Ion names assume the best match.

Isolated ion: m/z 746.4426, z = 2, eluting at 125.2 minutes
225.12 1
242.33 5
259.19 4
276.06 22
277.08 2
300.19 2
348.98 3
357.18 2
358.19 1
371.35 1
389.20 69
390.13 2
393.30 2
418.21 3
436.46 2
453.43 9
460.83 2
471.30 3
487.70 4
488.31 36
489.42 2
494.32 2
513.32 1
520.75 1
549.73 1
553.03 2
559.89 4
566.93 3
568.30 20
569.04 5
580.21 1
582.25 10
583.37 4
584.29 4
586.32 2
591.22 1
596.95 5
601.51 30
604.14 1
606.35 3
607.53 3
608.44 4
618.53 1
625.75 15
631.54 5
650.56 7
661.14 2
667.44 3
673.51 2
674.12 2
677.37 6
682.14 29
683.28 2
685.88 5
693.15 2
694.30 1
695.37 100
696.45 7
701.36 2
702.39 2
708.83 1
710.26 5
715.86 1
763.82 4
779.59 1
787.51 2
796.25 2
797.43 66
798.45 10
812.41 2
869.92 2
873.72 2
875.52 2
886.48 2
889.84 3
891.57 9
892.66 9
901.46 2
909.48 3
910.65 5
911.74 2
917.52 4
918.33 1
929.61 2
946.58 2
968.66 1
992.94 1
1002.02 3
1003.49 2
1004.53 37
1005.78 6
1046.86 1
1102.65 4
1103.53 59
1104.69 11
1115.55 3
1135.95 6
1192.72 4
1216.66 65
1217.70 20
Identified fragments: 276.06 = y2, 389.20 = y3, 488.31 = y4, 601.51 = y5, 797.43 = y7, 910.65 = y8, 568.30 = y10++, 1192.72 = y11, 596.95 = y11++, 625.75 = y12++, 682.14 = y13++, 357.18 = b4, 582.25 = b6, 695.37 = b7, 891.57 = b9, 1004.53 = b10, 1103.53 = b11, 1216.66 = b12, 259.19 = y2-NH3, 471.30 = y4-NH3, 584.29 = y5-NH3, 677.37 = b7-H2O, 390.13 = y3 isotope, 489.42 = y4 isotope, 696.45 = b7 isotope, 798.45 = y7 isotope, 911.74 = y8 isotope, 1104.69 = b11 isotope, 1217.70 = b12 isotope
Matches:
#1 (+42.01)-SLGGPQIPVIVLKE, confident, 99%
Modifications: acetylation on the N-terminus | Elemental formula: C69H118N16O20 | Monoisotopic mass: 1490.8708 Da | Cleavages seen: 10 of 13 | Protein: Probable T-complex protein 1 subunit eta (cct7, P87153) | Protein positions: 2-15 | Protein's organism: Schizosaccharomyces pombe

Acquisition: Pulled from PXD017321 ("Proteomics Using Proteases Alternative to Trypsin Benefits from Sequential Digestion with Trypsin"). Origin (species): Schizosaccharomyces pombe OY26. Conditions of this sample: strain: oy26; material: whole cell lysate; extract: in-gel digest with GluC. The protease used was Glu-C. Mass spectrometer: LTQ Orbitrap Elite. Fragmentation method: CID. Fragments were measured at unit resolution, so match them within 0.5 m/z.